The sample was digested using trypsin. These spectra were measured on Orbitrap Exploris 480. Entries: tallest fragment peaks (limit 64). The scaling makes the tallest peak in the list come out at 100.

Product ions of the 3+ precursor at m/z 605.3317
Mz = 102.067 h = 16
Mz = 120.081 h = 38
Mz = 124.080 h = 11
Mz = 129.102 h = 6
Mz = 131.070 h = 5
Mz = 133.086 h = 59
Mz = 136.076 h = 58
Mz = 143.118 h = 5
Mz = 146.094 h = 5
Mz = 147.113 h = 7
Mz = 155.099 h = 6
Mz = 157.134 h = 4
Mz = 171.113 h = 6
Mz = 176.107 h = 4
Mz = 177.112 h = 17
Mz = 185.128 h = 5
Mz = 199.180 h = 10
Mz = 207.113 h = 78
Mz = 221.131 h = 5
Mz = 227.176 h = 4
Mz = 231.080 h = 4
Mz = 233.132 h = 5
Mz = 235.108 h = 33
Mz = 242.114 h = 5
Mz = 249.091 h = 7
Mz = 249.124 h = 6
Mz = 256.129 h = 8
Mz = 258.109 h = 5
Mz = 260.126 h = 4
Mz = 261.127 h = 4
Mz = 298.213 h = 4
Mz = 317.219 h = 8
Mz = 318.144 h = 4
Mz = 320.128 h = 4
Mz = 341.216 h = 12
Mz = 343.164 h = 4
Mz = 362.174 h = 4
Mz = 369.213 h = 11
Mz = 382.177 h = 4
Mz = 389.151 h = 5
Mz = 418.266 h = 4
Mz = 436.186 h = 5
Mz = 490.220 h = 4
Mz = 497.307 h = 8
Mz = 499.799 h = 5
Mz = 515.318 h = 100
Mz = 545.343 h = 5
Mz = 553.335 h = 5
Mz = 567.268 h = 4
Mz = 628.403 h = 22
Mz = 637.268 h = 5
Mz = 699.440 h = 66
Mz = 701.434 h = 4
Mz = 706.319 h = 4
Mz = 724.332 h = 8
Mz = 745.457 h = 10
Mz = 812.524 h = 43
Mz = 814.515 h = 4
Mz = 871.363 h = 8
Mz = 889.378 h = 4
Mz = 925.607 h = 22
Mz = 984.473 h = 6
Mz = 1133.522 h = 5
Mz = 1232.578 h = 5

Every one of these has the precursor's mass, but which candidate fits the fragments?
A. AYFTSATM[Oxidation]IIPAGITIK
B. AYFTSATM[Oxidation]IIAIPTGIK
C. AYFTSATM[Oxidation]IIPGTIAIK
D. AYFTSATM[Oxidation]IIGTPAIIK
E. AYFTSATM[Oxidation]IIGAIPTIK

Answer: B
The b and y ion matches total 7 for A, 11 for B, 7 for C, 7 for D and 7 for E.

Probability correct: 0.99
Ion assignments:
120.081	imm F
129.102	y1-H2O
136.076	imm Y
143.118	internal GI-CO
147.113	y1
157.134	internal IA-CO
171.113	internal GI
185.128	internal IA
199.180	internal II-CO
207.113	a2
227.176	internal II
231.080	internal TM[Oxidation]-H2O
233.132	internal M[Oxidation]I-CO
235.108	b2
242.114	internal TSA-H2O
249.091	internal TM[Oxidation]
249.124	internal FT
256.129	internal PTG
260.126	internal TSA
261.127	internal M[Oxidation]I
298.213	internal IIA
317.219	y3
320.128	internal ATM[Oxidation]
341.216	y7-H2O^2+
362.174	internal TM[Oxidation]I
369.213	internal IPTG
382.177	b3
418.266	y4
497.307	y5-H2O
515.318	y5
628.403	y6
699.440	y7
724.332	b7-H2O
812.524	y8
871.363	b8-H2O
889.378	b8
925.607	y9